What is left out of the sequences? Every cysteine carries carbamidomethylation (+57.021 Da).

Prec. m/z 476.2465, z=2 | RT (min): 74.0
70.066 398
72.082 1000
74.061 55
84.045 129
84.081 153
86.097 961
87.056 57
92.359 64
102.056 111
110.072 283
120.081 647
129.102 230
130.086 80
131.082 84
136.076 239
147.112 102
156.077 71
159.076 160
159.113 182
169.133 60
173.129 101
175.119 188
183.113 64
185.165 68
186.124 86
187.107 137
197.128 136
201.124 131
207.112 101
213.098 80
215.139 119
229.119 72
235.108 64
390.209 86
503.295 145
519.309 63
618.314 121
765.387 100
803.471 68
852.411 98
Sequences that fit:
1. VSFDLAGSR	very strong
Modifications: none | Chemical formula: C41H66N12O14 | Theoretical neutral mass: 950.4821 Da | Bonds covered: 6 of 8 | Precursor neutral mass: 950.478 Da
Labelled peaks:
72.08  imm. V
86.10  imm. L/I
120.08  imm. F
159.11  a2
175.12  y1
187.11  b2
201.12  internal-DL-CO
207.11  internal-SF-CO
229.12  internal-DL
235.11  internal-SF
390.21  y4
503.30  y5
618.31  y6
765.39  y7
852.41  y8

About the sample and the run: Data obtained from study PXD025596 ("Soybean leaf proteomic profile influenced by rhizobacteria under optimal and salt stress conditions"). Source species: Glycine max. Experimental condition: material: leaf; setting: growth chamber, vermiculite; time: 28 days after planting. The digesting enzyme was trypsin. Acquisition was done on Q Exactive HF.